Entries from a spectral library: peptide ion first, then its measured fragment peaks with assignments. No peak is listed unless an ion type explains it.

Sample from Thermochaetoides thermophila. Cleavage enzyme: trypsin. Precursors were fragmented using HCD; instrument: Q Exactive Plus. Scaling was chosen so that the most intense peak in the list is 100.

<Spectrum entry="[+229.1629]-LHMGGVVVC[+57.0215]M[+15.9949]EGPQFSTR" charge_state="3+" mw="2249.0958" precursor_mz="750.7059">
<x>110.071 133.043 175.119 230.169 276.166 308.072 334.690 343.254 363.200 412.735 462.269 480.312 510.266 511.803 591.818 605.753 611.352 614.757 638.321 668.374 725.395 735.377 792.398 796.469 824.464 895.541 903.431 921.441 923.533 1004.479 1022.601 1068.475 1164.507 1228.508 1263.576 1327.573</x>
<height>7 10 12 24 6 6 13 8 100 96 47 27 20 11 8 5 13 6 5 7 44 45 87 27 72 8 9 46 56 27 31 18 54 27 28 12</height>
<annotation>"immonium H" "immonium C(cam)" "y1" "cleaved tag" "y2" "C[+57.0215]M[+15.9949] internal" "b4^2+" "b1" "y3" "b6^2+" "b7^2+" "b2" "y4" "b8^2+" "b9^2+" "y10-H2O^2+" "b3" "y10^2+" "y5" "b4" "b5" "y6" "y7" "a6" "b6" "a7" "y8-H2O" "y8" "b7" "y9-CH4SO" "b8" "y9" "y10-CH4SO" "y10" "y11-CH4SO" "y11"</annotation>
</Spectrum>
Certainty: 0.99

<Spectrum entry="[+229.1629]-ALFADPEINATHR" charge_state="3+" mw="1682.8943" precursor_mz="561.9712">
<x>110.071 120.081 175.119 187.071 199.107 227.102 230.170 295.151 301.207 312.177 340.186 342.129 356.198 413.225 414.290 460.732 469.245 484.262 581.278 598.305 632.396 694.362 711.389 747.423 822.421 840.431 920.464 937.485 945.523 973.518</x>
<height>3 6 10 4 9 17 6 2 7 4 2 2 2 7 21 2 15 14 5 50 21 4 40 100 5 17 2 16 3 22</height>
<annotation>"immonium H" "immonium F" "y1" "AD internal" "PE-CO internal" "PE internal" "cleaved tag" "y2-NH3" "b1" "y2" "PEI internal" "DPE internal" "y6^2+" "y3" "b2" "y8-NH3^2+" "y8^2+" "y4" "y5-NH3" "y5" "b4" "y6-NH3" "y6" "b5" "y7-H2O" "y7" "y8-NH3" "y8" "a7" "b7"</annotation>
</Spectrum>
Certainty: 0.99

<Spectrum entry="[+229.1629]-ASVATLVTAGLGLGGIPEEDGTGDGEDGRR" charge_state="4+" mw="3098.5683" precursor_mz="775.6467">
<x>173.092 175.119 230.113 230.170 388.240 471.171 510.227 558.343 641.381 659.392 671.321 689.330 736.800 745.310 754.468 772.476 801.853 830.362 858.873 871.543 915.416 943.926 954.582 972.593 1000.466 1002.428 1019.450 1028.978 1064.495 1100.651 1115.020</x>
<height>7 18 14 17 26 21 29 25 40 77 21 25 12 50 15 98 8 31 100 45 28 91 7 11 17 9 14 54 18 21 29</height>
<annotation>"AT internal" "y1" "TAG internal" "cleaved tag" "b2" "PEED internal" "y10^2+" "b4" "b5-H2O" "b5" "y6-H2O" "y6" "y14-NH3^2+" "y14^2+" "b6-H2O" "b6" "y15^2+" "y16^2+" "y17^2+" "b7" "y18^2+" "y19^2+" "b8-H2O" "b8" "y20^2+" "y10-NH3" "y10" "y21^2+" "y22^2+" "b10" "y23^2+"</annotation>
</Spectrum>
Certainty: 0.99

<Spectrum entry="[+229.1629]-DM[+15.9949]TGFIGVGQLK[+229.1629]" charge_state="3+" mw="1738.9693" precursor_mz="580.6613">
<x>120.080 230.170 376.275 417.245 489.358 617.417 650.302 657.411 674.439 733.371 769.372 797.368 830.530 903.473 910.451 967.473</x>
<height>100 68 80 21 39 15 26 9 54 12 11 50 17 12 14 40</height>
<annotation>"immonium F" "cleaved tag" "y1" "FIGV internal" "y2" "y3" "b4" "y4-NH3" "y4" "b5-CH4SO" "a5" "b5" "y6" "b7-CH4SO" "b6" "b7"</annotation>
</Spectrum>
Certainty: 0.99